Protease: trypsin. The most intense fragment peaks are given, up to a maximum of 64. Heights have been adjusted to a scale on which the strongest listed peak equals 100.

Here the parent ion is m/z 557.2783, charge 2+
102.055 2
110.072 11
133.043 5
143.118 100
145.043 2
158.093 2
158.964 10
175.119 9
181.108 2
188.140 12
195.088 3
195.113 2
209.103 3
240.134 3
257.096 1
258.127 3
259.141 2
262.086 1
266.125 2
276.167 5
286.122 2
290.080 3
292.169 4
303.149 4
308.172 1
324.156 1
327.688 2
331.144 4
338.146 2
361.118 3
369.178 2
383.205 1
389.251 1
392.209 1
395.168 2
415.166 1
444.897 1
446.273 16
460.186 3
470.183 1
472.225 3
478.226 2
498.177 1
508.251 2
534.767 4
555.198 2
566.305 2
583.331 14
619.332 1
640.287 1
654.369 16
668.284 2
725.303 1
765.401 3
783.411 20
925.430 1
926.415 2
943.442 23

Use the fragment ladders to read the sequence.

The precursor has m/z 557.2783 and charge 2+, which gives a neutral mass of 1112.542 Da.

From a start of water plus a proton (19.018), the y ions read from the C-terminal end:
y1 175.119: +156.101 = R
y2 276.167: +101.048 = T
y3 389.251: +113.084 = L/I
y4 446.273: +57.022 = G
y5 583.331: +137.058 = H
y6 654.369: +71.038 = A
y7 783.411: +129.042 = E
y8 943.442: +160.031 = C(+57.02)
What remains between the final y ion and the whole peptide (MH+)? 170.11 = L/I with the terminal +57.02

With a proton (1.007) as the starting point, the b ladder from the N-terminus reads:
b? 331.144: +330.137 = a stretch of undetermined residues
b? 460.186: +129.042 = E
b? 668.284: +208.098 = a gap that may be A + H (this step gives no order)
b? 725.303: +57.019 = G
Difference between MH+ less water and the last b ion: 370.24 = a stretch of undetermined residues

(cam)-LC(cam)EAHGITR, calculated mass 1112.540 Da, is the peptide that was matched. The mass differences alone cannot distinguish L from I.

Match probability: 85%
Ions assigned: a1 (143.118) | y8 (943.442) | y7 (783.411) | y6 (654.369) | y4 (446.273) | y5 (583.331) | imm(H) (110.072) | y1 (175.119) | imm(C(cam)) (133.043) | y2 (276.167) | y5²⁺ (292.169) | b2 (331.144) | a2 (303.149) | b3 (460.186) | y8²⁺ (472.225) | int C(cam)E (290.080) | y7-H2O (765.401) | int AH (209.103) | int C(cam)EA (361.118) | int HG (195.088) | imm(E) (102.055) | b5 (668.284) | y8-NH3 (926.415) | int EAHG (395.168) | y6²⁺ (327.688) | y2-NH3 (259.141) | y5-NH3 (566.305) | int AH-CO (181.108) | int AHG (266.125) | y1-NH3 (158.093) | int EAH (338.146) | int HGI (308.172) | int C(cam)E-CO (262.086) | a5 (640.287) | int C(cam)EAH (498.177) | y3 (389.251) | y8-H2O (925.430) | y7-H2O²⁺ (383.205) | b6 (725.303) | y7²⁺ (392.209)